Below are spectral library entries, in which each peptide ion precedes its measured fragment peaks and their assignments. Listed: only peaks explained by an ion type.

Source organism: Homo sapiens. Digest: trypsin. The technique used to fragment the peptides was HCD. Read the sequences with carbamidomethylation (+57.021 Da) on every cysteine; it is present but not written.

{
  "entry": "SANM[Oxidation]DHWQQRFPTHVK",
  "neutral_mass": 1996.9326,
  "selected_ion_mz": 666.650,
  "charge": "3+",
  "moz": [645.318,110.071,147.113,131.081,129.102,159.077,660.979,246.181,808.357,614.296,732.392,876.883,663.861,789.901,613.960,863.429,660.659,831.424,130.086,854.913,273.120,420.158,383.241],
  "rel": [100,83,71,62,55,49,49,46,46,39,38,36,31,31,29,24,22,22,21,17,16,11,10],
  "annotation": ["precursor-CH4SO^3","immonium H","y1","a2","y1-H2O","b2","precursor-NH3^3","y2","b13^2","y14^3 M+1","y11^2","b14^2","y10^2","y12^2","y14^3","y13^2","precursor-H2O^3","y13-CH4SO^2","y1-NH3","y13-NH3^2","b3","b4","y3"]
}
Conf.: 99%

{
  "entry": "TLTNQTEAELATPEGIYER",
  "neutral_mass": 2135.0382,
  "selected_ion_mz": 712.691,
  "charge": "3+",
  "moz": [863.430,637.334,187.145,1017.504,766.376,432.221,964.477,467.227,175.120,988.459,136.076,215.140,199.109,970.450,227.104,201.088,1035.514,1130.591,284.125,181.098,748.367,173.093,216.099,770.372,293.112,841.405,397.211,842.398,304.164,788.384,509.260,580.313,558.292,450.200,344.158,231.099,859.415,846.408,431.179,473.738,213.088,243.110,302.136],
  "rel": [100,78,52,32,31,24,23,23,23,19,18,18,17,17,13,12,12,12,11,10,7,6,6,6,6,6,6,5,5,5,5,5,5,5,5,5,5,4,4,4,4,4,4],
  "annotation": ["y7","y5","a2","y9-H2O","y6","y7^2","y8","y3","y1","b9","immonium Y","b2","internal TP","b9-H2O","internal PE","internal EA","y9","y10-H2O","internal PEG","internal TP-H2O","y6-H2O","internal AT","internal TN","b7-H2O","internal YE","b8-H2O","internal PEGI","b8-NH3","y2","b7","y9-H2O^2","y4","b5","y3-NH3","internal TNQ","internal TE","b8","y7-NH3","internal TEAE","y8-H2O^2","internal TE-H2O","internal NQ","internal TEA"]
}
Conf.: 99%

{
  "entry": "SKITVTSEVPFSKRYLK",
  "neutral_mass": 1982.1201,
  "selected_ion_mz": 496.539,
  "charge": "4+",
  "moz": [129.102,519.809,136.076,120.081,147.113,102.055,1038.615,130.086,677.380,430.270,510.804,569.346,216.134,794.498,529.339,471.285,412.259,846.464,462.778],
  "rel": [100,39,37,34,13,13,12,10,10,7,7,7,7,6,6,5,4,4,4],
  "annotation": ["y1-H2O","y8^2","immonium Y","immonium F","y1","immonium E","y8","y1-NH3","y11^2","b4","y8-H2O^2","y9^2","b2","y6","b5","y7^2","b4-H2O","b8","y7-NH3^2"]
}
Conf.: 99%